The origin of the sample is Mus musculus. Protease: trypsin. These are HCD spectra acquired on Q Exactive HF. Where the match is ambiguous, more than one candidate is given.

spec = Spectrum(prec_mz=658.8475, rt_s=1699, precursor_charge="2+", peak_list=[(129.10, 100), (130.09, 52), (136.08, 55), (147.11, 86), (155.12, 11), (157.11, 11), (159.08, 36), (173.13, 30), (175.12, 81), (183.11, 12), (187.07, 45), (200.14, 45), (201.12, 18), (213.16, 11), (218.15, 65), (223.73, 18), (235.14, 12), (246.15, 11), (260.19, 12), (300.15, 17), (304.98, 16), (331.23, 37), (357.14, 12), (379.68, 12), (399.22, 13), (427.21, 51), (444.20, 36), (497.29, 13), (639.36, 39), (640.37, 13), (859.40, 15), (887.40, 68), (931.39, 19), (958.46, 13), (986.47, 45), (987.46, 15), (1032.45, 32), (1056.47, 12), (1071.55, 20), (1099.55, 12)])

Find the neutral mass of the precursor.
1315.680 Da, where the mass equals 2 times (m/z − 1.00728).

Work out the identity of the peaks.
y1 +K 147.11 | y2 +A 218.15 | y3 +L 331.23 | b6 2+ 379.68 | b7 +E 887.40 | b7 2+ 444.20 | b8 +V 986.47 | b9 +L 1099.55 | y1-H2O 129.10 | y1-NH3 130.09 | y2-H2O 200.14 | y2-NH3 201.12 | a7 859.40 | a9 1071.55

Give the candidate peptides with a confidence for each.
RHTFSEEVLAK [99%]

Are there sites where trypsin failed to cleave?
Uncut after R1; total 1.

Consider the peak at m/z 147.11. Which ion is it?
The identity of the m/z 147.11 peak is y1: the last residue (K), charge 1+.